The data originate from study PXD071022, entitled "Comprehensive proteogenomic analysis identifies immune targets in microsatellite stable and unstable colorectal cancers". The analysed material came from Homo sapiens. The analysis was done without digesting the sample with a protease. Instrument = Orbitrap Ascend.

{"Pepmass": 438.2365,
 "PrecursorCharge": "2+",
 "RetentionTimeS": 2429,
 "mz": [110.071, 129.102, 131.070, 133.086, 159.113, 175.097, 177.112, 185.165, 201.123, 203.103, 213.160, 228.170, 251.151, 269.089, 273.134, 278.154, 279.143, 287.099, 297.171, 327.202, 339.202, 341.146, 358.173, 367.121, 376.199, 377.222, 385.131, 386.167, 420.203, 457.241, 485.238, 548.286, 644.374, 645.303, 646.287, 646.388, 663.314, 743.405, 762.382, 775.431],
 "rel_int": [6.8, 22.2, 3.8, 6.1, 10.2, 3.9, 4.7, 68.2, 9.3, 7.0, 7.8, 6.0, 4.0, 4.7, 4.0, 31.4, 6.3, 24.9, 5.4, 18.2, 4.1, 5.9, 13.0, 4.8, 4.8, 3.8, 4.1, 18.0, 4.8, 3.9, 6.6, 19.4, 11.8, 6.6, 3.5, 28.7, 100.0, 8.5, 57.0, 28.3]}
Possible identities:
1. IVDGNVKM (near certain)
Chemical formula: C37H66N10O12S
Backbone bonds with an ion: 5 of 7
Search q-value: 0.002
Observed mass: 874.458 Da
Residues whose order the peaks leave open: G4-N5, K7-M8
Interpreted peaks: a2 = 185.165; b2 = 213.160; internal-VK = 228.170; y2 = 278.154; internal-DGN = 287.099; y3 = 377.222; internal-VDGN = 386.167; y5 = 548.286; y6-H2O = 645.303; y6-NH3 = 646.287; y6 = 663.314; y7 = 762.382